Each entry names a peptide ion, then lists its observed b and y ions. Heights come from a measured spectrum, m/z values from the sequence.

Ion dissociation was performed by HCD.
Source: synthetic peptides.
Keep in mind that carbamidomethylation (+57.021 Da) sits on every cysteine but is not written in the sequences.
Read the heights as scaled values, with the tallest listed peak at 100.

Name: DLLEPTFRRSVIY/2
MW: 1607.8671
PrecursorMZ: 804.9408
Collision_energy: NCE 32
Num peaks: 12
182.081 5 y1
229.118 51 b2
295.165 11 y2
342.202 22 b3
569.822 76 y9++
608.328 6 b10++
637.367 4 y5
657.862 7 b11++
690.885 6 y11++
714.404 7 b12++
747.427 100 y12++
940.536 5 y7

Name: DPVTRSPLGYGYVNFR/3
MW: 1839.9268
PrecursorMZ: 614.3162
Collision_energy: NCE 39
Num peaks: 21
175.119 100 y1
213.087 28 b2
312.155 7 b3
322.187 42 y2
328.672 8 b6++
436.230 39 y3
535.299 59 y4
569.304 12 b5
656.336 22 b6
698.362 27 y5
755.383 96 y6
765.397 34 y13++
814.931 23 y14++
863.457 4 y15++
866.473 6 b8
918.447 13 y7
923.495 25 b9
975.468 40 y8
1088.552 6 y9
1143.579 8 b11
1185.605 8 y10

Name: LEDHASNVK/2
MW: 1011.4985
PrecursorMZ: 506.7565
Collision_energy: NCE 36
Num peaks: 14
147.113 92 y1
243.134 17 b2
328.180 72 y6++
385.693 53 y7++
447.256 52 y4
450.215 27 y8++
495.220 25 b4
518.293 100 y5
566.257 24 b5
653.289 16 b6
655.352 62 y6
767.332 71 b7
770.379 58 y7
899.422 18 y8

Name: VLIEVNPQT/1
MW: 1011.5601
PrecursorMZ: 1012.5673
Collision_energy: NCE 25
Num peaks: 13
213.160 8 b2
248.124 4 y2
326.244 8 b3
345.177 100 y3
455.286 37 b4
459.220 56 y4
554.355 28 b5
558.288 6 y5
668.398 48 b6
687.331 3 y6
765.451 3 b7
800.415 3 y7
893.509 5 b8

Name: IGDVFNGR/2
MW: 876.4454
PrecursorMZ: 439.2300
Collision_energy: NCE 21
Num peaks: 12
171.113 28 b2
232.140 4 y2
286.140 37 b3
296.664 1 y5++
346.183 15 y3
354.177 2 y6++
385.208 12 b4
493.252 78 y4
532.277 2 b5
592.320 24 y5
707.347 50 y6
764.369 100 y7

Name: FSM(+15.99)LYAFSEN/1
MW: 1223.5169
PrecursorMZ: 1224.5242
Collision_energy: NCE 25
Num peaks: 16
133.061 2 y1
235.108 5 b2
262.103 4 y2
349.135 14 y3
382.143 36 b3
495.227 58 b4
496.204 19 y4
567.241 24 y5
658.291 55 b5
729.328 100 b6
730.304 28 y6
843.388 10 y7
876.396 60 b7
963.428 15 b8
990.424 4 y8
1092.471 11 b9

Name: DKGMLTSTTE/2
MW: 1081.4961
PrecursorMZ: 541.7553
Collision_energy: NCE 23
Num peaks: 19
148.060 83 y1
244.129 11 b2
249.108 100 y2
301.151 3 b3
323.665 2 b6++
350.156 18 y3
417.705 2 b8++
432.191 30 b4
437.188 34 y4
468.229 8 b9++
538.235 47 y5
545.275 60 b5
646.323 52 b6
651.320 25 y6
733.355 18 b7
782.360 2 y7
834.403 54 b8
839.382 9 y8
935.450 54 b9

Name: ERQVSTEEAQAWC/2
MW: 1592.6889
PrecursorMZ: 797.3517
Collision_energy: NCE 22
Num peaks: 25
179.048 62 y1
286.151 3 b2
365.128 100 y2
414.210 2 b3
436.165 37 y3
480.225 2 b8++
513.278 15 b4
515.744 4 b9++
564.224 13 y4
579.773 18 b10++
600.310 7 b5
615.291 55 b11++
635.261 11 y5
701.358 6 b6
708.331 50 b12++
764.303 5 y6
830.400 11 b7
893.346 2 y7
959.443 13 b8
994.393 3 y8
1030.480 18 b9
1081.426 5 y9
1158.539 41 b10
1229.576 84 b11
1415.655 22 b12

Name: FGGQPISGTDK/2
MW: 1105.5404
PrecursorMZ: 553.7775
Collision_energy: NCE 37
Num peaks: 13
147.113 8 y1
205.097 41 b2
262.119 10 b3
262.140 5 y2
359.193 7 y7++
363.187 7 y3
390.177 7 b4
420.209 18 y4
507.241 43 y5
620.325 14 y6
717.378 100 y7
902.458 5 y9
959.479 17 y10

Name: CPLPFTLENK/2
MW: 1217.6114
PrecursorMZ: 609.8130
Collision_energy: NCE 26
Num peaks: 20
147.113 4 y1
258.091 12 b2
261.156 13 y2
371.175 83 b3
390.198 3 y3
424.729 17 y7++
468.228 2 b4
481.271 16 y8++
503.282 3 y4
529.798 7 y9++
604.330 7 y5
615.296 2 b5
716.344 2 b6
751.398 7 y6
829.428 3 b7
848.451 100 y7
958.470 6 b8
961.535 14 y8
1058.588 4 y9
1072.513 2 b9

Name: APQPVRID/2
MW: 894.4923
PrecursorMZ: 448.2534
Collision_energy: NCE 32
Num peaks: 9
169.097 7 b2
297.156 3 b3
300.179 1 y5++
403.230 5 y3
412.735 7 y7++
502.298 3 y4
599.351 100 y5
727.410 18 y6
824.462 2 y7

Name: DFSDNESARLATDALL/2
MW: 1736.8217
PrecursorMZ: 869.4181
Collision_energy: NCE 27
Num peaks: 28
132.102 19 y1
245.186 94 y2
263.103 55 b2
316.223 6 y3
350.135 23 b3
465.162 13 b4
511.712 13 b9++
532.298 10 y5
568.254 26 b10++
579.205 10 b5
603.773 52 b11++
654.297 19 b12++
708.247 23 b6
711.810 94 b13++
747.329 100 b14++
803.871 19 b15++
872.520 16 y8
943.557 13 y9
1022.417 29 b9
1030.589 26 y10
1135.501 32 b10
1159.632 13 y11
1206.539 58 b11
1273.675 6 y12
1307.586 13 b12
1388.702 6 y13
1422.613 13 b13
1493.650 16 b14

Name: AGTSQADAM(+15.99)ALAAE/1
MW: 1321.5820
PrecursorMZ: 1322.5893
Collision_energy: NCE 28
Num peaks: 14
317.146 3 b4
445.204 17 b5
516.241 25 b6
621.291 16 y6
631.268 48 b7
692.328 10 y7
702.305 57 b8
849.341 63 b9
878.392 4 y9
920.378 100 b10
1006.451 4 y10
1033.462 88 b11
1104.499 72 b12
1175.536 32 b13

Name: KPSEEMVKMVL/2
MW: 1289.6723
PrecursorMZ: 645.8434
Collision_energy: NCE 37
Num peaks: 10
132.102 12 y1
226.155 26 b2
231.170 17 y2
490.306 9 y4
530.762 18 b9++
571.272 13 b5
702.313 37 b6
801.381 100 b7
929.476 28 b8
1060.517 7 b9